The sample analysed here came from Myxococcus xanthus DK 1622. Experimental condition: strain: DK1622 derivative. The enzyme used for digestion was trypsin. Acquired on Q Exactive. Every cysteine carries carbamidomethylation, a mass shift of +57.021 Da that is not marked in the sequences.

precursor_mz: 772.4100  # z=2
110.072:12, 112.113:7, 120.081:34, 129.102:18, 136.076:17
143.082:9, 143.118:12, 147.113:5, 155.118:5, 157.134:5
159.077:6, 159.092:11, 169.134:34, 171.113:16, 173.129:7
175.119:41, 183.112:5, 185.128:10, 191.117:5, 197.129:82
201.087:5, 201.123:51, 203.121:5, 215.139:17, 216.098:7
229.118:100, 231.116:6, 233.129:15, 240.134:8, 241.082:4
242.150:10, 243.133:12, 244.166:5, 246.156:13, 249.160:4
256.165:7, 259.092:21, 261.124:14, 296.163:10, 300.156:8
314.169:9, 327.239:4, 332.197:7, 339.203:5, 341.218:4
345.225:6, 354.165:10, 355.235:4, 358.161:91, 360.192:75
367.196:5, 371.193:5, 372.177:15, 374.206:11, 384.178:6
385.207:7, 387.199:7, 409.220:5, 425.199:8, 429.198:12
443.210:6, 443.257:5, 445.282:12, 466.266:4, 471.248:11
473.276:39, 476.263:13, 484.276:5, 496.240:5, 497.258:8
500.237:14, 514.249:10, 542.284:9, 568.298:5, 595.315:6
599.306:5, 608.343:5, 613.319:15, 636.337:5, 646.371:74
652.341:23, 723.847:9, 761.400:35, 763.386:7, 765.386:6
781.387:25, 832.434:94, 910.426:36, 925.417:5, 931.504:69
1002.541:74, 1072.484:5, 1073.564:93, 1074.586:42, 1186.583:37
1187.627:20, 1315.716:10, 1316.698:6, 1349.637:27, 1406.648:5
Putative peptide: VEEIAAVADGIMVAR (99%)
Modified residues: none
Monoisotopic mass: 1542.8076 Da
Mass error: -1.4 ppm
Share of listed intensity explained: 49%
Backbone bonds with an ion: 12 of 14
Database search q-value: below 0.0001
Neutral mass: 1542.805 Da
Ions assigned: 143.082 = internal AA | 143.118 = internal AV-28 | 157.134 = internal IA-28 | 171.113 = internal AV | 175.119 = y1 | 185.128 = internal IA | 201.123 = a2 | 203.121 = internal MV-28 | 215.139 = internal EI-28 | 229.118 = b2 | 231.116 = internal MV | 241.082 = internal EE-18 | 242.150 = internal AAV | 243.133 = internal EI | 246.156 = y2 | 256.165 = internal IAA | 259.092 = internal EE | 296.163 = internal EIA-18 | 314.169 = internal EIA | 345.225 = y3 | 354.165 = internal EEI-18 | 355.235 = internal IAAV | 358.161 = b3 | 372.177 = internal EEI | 385.207 = internal EIAA | 443.210 = internal EEIA | 471.248 = b4 | 476.263 = y4 | 542.284 = b5 | 595.315 = b6-18 | 613.319 = b6 | 646.371 = y6 | 761.400 = y7 | 832.434 = y8 | 931.504 = y9 | 1002.541 = y10 | 1315.716 = y13